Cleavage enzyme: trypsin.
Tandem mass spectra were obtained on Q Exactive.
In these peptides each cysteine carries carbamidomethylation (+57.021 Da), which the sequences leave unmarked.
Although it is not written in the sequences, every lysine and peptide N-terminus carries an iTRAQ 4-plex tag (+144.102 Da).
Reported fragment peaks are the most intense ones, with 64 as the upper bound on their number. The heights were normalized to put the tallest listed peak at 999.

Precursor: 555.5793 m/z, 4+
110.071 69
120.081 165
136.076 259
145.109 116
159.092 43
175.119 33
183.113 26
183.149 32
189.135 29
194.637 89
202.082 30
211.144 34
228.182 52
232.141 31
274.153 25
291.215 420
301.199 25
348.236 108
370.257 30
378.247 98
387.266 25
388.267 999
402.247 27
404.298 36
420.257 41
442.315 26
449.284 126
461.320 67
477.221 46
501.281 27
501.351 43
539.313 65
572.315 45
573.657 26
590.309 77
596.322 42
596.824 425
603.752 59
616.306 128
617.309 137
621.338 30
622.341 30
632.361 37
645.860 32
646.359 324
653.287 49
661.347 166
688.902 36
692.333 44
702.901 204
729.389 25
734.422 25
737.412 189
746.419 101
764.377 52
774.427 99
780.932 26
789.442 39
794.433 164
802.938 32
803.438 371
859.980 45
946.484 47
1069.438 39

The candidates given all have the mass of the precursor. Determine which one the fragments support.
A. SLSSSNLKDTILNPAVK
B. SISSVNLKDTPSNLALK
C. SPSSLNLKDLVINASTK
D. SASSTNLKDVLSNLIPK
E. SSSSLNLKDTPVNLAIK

Pick D, SASSTNLKDVLSNLIPK. Per candidate, the matched b and y ions number 3 for A, 3 for B, 2 for C, 13 for D and 3 for E.

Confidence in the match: 99%
Identified fragments: 291.215 y1; 388.267 y2; 194.637 y2²⁺; 501.351 y3; 232.141 b1; 692.333 b6; 539.313 b8²⁺; 596.824 b9²⁺; 646.359 b10²⁺; 702.901 b11²⁺; 746.419 b12²⁺; 803.438 b13²⁺; 859.980 b14²⁺; 370.257 y2-H2O; 737.412 b12-H2O²⁺; 794.433 b13-H2O²⁺; 183.149 internal IP-CO; 202.082 internal SN; 211.144 internal IP; 145.109 tag ion